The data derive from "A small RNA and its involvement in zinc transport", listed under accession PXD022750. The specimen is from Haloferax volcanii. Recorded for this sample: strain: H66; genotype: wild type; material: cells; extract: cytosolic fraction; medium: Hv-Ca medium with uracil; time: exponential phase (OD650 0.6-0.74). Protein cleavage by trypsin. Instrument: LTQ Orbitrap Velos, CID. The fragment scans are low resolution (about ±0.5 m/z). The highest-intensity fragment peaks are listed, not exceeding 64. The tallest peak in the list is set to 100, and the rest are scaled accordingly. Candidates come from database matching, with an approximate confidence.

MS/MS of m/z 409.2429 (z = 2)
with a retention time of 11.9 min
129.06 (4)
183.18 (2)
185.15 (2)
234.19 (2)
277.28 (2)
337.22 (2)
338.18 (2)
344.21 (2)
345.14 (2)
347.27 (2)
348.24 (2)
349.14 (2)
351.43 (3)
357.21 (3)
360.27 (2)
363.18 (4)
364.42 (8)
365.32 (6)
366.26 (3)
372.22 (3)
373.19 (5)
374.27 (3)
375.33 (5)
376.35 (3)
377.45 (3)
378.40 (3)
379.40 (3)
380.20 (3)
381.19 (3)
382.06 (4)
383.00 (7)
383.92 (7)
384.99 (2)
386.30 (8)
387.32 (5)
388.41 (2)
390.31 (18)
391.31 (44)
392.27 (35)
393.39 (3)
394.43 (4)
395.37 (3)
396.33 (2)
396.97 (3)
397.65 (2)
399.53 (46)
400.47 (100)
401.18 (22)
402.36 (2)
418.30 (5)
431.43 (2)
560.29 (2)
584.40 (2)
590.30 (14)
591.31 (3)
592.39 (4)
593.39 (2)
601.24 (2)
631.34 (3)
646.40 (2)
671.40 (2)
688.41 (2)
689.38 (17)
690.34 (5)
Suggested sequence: KVGDIASK
Estimated probability: 0.95
Other contenders: none close
Modifications: none | Molecular formula: C35H64N10O12 | Monoisotopic mass: 816.4705 Da | Bond coverage: 3 of 7 | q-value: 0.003 | Taxon: Haloferax volcanii
Fragment matches:
129.06 (4) none
183.18 (2) none
185.15 (2) none
234.19 (2) none
277.28 (2) none
337.22 (2) none
338.18 (2) none
344.21 (2) none
345.14 (2) none
347.27 (2) none
348.24 (2) none
349.14 (2) none
351.43 (3) none
357.21 (3) none
360.27 (2) none
363.18 (4) none
364.42 (8) none
365.32 (6) none
366.26 (3) none
372.22 (3) none
373.19 (5) none
374.27 (3) none
375.33 (5) none
376.35 (3) none
377.45 (3) none
378.40 (3) none
379.40 (3) none
380.20 (3) none
381.19 (3) none
382.06 (4) none
383.00 (7) none
383.92 (7) none
384.99 (2) none
386.30 (8) none
387.32 (5) none
388.41 (2) none
390.31 (18) none
391.31 (44) none
392.27 (35) none
393.39 (3) none
394.43 (4) none
395.37 (3) none
396.33 (2) none
396.97 (3) none
397.65 (2) none
399.53 (46) none
400.47 (100) parent-H2O++
401.18 (22) none
402.36 (2) none
418.30 (5) y4
431.43 (2) none
560.29 (2) none
584.40 (2) none
590.30 (14) y6
591.31 (3) y6 M+1
592.39 (4) none
593.39 (2) none
601.24 (2) none
631.34 (3) none
646.40 (2) none
671.40 (2) none
688.41 (2) none
689.38 (17) y7
690.34 (5) y7 M+1